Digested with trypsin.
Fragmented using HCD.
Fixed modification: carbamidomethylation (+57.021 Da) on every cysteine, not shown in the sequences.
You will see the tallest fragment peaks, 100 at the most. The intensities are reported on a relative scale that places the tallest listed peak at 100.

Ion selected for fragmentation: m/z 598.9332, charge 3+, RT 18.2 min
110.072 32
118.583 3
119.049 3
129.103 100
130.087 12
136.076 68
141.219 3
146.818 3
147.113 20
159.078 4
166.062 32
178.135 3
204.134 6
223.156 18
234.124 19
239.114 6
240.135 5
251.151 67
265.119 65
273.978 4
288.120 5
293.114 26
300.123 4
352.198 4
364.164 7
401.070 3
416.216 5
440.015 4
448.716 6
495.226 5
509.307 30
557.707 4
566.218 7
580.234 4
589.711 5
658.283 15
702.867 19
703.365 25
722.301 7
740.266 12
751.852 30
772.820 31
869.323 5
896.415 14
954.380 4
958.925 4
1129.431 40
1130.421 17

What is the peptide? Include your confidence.
IHTGEKPYECSECGK - high, 85%; or another sequence or form - very low, 15%

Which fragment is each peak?
* 110.072 = Imm-H
* 129.103 = y1-H2O
* 130.087 = y1-NH3
* 136.076 = Imm-Y
* 147.113 = y1
* 159.078 = int(TG)
* 204.134 = y2
* 223.156 = a2
* 239.114 = int(HT)
* 251.151 = b2
* 265.119 = int(YE-CO)
* 288.120 = int(TGE)
* 293.114 = int(YE)
* 352.198 = b3
* 364.164 = y3
* 416.216 = int(TGEK)
* 580.234 = y5
* 722.301 = y12++
* 740.266 = y6
* 772.820 = y13++
* 869.323 = y7
* 1129.431 = y9

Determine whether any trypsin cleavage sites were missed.
No missed sites.